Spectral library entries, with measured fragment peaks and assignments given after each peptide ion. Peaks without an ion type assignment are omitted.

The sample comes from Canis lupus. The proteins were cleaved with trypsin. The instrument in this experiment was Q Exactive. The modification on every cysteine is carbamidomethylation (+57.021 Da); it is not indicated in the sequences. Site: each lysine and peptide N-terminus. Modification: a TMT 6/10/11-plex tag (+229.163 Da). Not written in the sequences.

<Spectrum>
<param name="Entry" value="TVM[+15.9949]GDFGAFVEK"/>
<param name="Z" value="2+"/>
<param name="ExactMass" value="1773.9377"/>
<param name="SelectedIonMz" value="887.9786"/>
<m_z>104.053 120.081 230.171 303.223 331.218 376.276 402.291 430.287 505.319 513.326 604.387 685.373 749.367 751.457 855.978 878.964 879.506 960.498 1026.583 1107.561 1198.623 1206.640 1281.669</m_z>
<int>5.4 26.3 77.2 9.8 22.3 42.1 27.9 15.0 11.3 4.6 5.7 15.6 5.1 5.8 100.0 4.5 7.0 5.7 12.3 4.0 5.3 5.3 5.1</int>
<label>"immonium M" "immonium F" "tag ion" "a1" "b1" "y1" "a2" "b2" "y2" "b3-64" "y3" "b5-64" "b5" "y4" "precursor-64^2" "precursor-18^2" "y6" "b8-64" "y7" "b9-64" "y9" "b10-64" "y10-64"</label>
</Spectrum>
Match confidence: 0.99